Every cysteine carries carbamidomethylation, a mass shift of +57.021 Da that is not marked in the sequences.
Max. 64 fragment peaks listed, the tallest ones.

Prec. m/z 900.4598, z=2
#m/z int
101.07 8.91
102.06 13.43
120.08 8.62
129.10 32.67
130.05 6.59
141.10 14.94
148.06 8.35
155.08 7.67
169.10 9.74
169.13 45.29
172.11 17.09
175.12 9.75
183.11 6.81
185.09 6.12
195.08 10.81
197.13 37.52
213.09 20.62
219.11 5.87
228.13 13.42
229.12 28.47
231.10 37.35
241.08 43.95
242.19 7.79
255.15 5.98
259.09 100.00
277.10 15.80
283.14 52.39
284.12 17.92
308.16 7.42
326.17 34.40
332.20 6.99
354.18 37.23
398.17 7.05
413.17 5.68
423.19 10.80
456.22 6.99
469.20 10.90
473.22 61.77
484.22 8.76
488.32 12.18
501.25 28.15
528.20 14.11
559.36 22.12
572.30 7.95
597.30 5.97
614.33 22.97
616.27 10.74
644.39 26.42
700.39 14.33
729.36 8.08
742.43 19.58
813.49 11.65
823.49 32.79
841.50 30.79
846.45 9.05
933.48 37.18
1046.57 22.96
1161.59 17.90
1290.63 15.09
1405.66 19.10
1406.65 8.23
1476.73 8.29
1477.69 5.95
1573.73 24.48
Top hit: EEIDPGQAFIKVPVEE
Probability: 90%
PTMs: none
Formula: C81H126N18O28
Bond coverage: 6 of 15
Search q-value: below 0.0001
Measured neutral mass: 1798.905 Da
Peak annotations:
imm Q 101.07
a1 102.06
imm F 120.08
y1-H2O 130.05
y1 148.06
a2 231.10
b2-H2O 241.08
b2 259.09
y2 277.10
PGQ internal 283.14
IDP internal 326.17
AFI internal 332.20
PGQA internal 354.18
DPGQ internal 398.17
y4 473.22
FIKV internal 488.32
PGQAF internal 501.25
y5 572.30
PGQAFI internal 614.33
y6 700.39
Likely also present: INPADEDLSSDAWVLR (2+, m/z 900.94): y1 175.12, b2 228.13, y5 644.39, y7 846.45, y8 933.48, y9 1046.57, y10 1161.59, y11 1290.63, y12 1405.66

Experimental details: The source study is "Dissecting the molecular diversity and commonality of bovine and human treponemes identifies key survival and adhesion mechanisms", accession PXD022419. The sample: material: cell pellet. The sample was digested using trypsin. Instrument = Q Exactive.